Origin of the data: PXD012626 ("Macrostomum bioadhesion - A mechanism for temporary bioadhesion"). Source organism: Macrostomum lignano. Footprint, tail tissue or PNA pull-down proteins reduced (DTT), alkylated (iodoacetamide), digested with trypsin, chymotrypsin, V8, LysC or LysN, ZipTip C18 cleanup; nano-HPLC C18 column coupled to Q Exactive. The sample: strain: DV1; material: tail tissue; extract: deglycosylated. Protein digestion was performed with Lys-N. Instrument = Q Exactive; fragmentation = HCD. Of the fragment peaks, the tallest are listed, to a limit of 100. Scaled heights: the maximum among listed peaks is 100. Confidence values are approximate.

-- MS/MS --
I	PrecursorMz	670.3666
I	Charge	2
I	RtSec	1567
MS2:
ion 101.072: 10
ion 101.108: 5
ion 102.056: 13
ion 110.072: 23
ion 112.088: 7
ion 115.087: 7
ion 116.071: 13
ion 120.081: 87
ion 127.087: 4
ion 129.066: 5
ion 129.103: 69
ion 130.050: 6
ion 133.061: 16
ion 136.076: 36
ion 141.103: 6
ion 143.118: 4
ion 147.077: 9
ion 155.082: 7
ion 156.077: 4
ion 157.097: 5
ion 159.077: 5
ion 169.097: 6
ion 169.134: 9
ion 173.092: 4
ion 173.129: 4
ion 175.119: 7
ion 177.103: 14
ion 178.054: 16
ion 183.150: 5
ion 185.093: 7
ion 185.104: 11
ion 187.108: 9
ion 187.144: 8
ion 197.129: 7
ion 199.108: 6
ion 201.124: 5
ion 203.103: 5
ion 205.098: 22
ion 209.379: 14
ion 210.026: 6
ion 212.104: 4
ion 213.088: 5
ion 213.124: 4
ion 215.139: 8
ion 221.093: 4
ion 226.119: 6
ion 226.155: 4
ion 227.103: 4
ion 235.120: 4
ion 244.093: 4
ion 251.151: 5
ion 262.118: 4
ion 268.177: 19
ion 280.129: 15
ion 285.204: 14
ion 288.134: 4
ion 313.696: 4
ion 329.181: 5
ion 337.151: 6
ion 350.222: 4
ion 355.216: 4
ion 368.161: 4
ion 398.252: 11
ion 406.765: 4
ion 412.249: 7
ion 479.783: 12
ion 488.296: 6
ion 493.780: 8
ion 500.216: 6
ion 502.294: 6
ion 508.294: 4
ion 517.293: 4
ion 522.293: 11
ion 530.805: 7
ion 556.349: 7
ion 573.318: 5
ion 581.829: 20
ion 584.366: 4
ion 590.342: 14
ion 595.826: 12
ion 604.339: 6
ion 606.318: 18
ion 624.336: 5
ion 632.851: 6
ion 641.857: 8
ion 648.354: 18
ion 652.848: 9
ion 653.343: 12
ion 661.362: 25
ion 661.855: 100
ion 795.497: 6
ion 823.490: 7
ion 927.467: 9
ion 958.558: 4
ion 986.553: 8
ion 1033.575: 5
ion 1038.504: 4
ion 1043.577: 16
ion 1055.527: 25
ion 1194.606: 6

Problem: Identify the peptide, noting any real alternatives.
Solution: {"KRQGRTLYGFGG": "99%"}

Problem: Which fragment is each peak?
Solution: 101.072: imm Q, 101.108: a_1, 112.088: imm R-NH3, 120.081: imm F, 133.061: y_2, 136.076: imm Y, 177.103: internal GF-CO, 187.144: internal TL-CO, 197.129: internal TL-H2O, 205.098: internal GF, 215.139: internal TL, 221.093: internal YG, 262.118: y_3-H2O, 268.177: b_2-NH3, 280.129: y_3, 285.204: b_2, 337.151: y_4, 355.216: b_6-H2O 2+, 368.161: internal YGF, 412.249: b_7-NH3 2+, 493.780: b_8-NH3 2+, 500.216: y_5, 502.294: b_8 2+, 522.293: b_9-NH3 2+, 530.805: b_9 2+, 595.826: b_10-NH3 2+, 604.339: b_10 2+, 606.318: y_11 2+, 624.336: b_11-NH3 2+, 632.851: b_11 2+, 661.362: prec-H2O 2+, 661.855: prec-NH3 2+, 823.490: b_7-NH3, 927.467: y_9, 986.553: b_8-NH3, 1038.504: y_10-NH3, 1043.577: b_9-NH3, 1055.527: y_10, 1194.606: y_11-NH3

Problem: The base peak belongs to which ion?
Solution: That peak, m/z 661.855, is prec-NH3 2+: the whole peptide after loss of ammonia.

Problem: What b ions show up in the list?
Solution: b2, b8, b9, b10 and b11.